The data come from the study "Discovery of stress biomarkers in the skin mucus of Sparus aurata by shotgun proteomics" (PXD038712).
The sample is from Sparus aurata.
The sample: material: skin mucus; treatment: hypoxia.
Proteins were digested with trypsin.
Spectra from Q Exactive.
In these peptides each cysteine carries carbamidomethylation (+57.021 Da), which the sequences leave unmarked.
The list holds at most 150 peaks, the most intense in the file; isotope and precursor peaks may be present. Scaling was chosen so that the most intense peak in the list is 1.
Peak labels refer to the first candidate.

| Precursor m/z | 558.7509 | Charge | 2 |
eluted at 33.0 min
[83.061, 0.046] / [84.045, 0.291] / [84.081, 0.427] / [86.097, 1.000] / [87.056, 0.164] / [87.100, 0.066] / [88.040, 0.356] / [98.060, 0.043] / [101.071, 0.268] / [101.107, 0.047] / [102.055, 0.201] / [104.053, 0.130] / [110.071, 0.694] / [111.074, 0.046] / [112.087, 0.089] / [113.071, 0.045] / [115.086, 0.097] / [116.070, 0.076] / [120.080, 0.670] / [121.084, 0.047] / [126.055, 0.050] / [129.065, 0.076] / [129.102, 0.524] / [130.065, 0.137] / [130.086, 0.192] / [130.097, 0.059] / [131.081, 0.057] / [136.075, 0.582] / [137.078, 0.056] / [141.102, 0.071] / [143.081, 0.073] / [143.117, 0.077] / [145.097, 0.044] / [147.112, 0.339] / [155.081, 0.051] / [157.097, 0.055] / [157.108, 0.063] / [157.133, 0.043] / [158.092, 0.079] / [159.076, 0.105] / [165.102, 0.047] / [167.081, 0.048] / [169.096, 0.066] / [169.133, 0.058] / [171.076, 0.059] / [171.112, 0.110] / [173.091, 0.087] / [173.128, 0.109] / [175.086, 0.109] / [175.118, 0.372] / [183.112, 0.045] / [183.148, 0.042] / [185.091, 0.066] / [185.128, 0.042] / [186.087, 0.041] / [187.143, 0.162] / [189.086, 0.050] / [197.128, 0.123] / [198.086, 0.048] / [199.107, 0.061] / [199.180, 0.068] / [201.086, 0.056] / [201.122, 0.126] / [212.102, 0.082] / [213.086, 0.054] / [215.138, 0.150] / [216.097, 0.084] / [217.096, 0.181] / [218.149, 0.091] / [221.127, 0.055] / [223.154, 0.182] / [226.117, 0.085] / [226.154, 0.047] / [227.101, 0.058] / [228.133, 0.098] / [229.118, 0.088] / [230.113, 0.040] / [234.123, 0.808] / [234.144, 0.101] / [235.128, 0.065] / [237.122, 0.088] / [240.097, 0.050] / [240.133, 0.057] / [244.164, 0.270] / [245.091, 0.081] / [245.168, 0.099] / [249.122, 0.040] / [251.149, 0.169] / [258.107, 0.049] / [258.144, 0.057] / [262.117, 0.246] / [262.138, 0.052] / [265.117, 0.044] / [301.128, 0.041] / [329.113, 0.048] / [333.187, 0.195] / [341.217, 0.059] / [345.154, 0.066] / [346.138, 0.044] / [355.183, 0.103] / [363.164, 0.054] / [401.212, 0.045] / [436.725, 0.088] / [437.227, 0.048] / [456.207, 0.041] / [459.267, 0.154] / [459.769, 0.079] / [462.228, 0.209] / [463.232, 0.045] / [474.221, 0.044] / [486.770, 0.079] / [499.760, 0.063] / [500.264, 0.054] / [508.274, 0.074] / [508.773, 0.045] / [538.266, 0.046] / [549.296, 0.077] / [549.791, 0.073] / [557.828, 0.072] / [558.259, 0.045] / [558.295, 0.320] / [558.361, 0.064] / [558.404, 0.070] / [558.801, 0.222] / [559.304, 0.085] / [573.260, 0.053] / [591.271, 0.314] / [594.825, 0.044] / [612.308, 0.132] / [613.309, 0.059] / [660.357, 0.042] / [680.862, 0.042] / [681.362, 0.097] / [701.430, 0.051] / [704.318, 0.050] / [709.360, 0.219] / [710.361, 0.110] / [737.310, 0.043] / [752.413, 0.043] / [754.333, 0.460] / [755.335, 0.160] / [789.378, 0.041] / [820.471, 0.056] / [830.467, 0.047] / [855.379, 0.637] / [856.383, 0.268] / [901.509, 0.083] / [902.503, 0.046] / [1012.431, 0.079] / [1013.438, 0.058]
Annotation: 84.05 -> E-H2O immonium, 87.06 -> a1, 102.06 -> E immonium, 112.09 -> R-NH3 immonium, 120.08 -> F immonium, 121.08 -> F immonium 13C, 136.08 -> Y immonium, 137.08 -> Y immonium 13C, 157.11 -> y1-H2O, 158.09 -> y1-NH3, 175.12 -> y1, 234.12 -> a2, 235.13 -> a2 13C, 245.09 -> b2-NH3, 262.12 -> b2, 333.19 -> y3, 345.15 -> b3-H2O, 346.14 -> b3-NH3, 363.16 -> b3, 462.23 -> y4, 463.23 -> y4 13C, 573.26 -> y5-H2O, 591.27 -> y5, 737.31 -> y6-NH3, 754.33 -> y6, 755.34 -> y6 13C, 855.38 -> y7, 856.38 -> y7 13C
Peptide: NFTYEEGTR
Reliability: 0.99
Calculated monoisotopic mass: 1115.4884 Da
Precursor error: -1.0 ppm
Backbone bonds with an ion: 6 of 8
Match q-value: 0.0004
Species: Sparus aurata
Neutral mass: 1115.487 Da